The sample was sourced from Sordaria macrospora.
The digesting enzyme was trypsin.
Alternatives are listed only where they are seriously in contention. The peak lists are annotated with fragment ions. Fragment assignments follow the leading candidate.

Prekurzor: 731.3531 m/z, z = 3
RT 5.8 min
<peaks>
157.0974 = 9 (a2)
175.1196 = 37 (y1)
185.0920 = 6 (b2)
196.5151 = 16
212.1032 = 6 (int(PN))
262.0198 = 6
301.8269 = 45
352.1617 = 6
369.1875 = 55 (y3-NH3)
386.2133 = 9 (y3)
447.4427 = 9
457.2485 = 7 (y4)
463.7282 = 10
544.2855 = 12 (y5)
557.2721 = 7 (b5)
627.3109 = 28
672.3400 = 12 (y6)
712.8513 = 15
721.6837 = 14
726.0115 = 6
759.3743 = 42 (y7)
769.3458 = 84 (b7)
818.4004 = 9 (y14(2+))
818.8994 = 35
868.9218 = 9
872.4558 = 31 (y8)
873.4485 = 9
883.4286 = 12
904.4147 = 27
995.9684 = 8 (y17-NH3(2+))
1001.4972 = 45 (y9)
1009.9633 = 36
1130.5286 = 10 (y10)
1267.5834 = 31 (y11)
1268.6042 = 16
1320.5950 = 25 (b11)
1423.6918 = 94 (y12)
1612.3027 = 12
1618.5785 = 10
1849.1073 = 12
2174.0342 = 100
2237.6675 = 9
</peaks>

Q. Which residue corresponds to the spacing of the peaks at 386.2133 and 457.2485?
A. The spacing comes out at 71.0352. That corresponds to alanine (A), residue mass 71.0371.

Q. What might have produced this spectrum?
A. SPESRPDRHEELSQSAPNR
ID confidence: 0.99

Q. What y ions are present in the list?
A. y1, y3, y4, y5, y6, y7, y8, y9, y10, y11, y12 and y14.

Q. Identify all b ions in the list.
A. b2, b5, b7 and b11.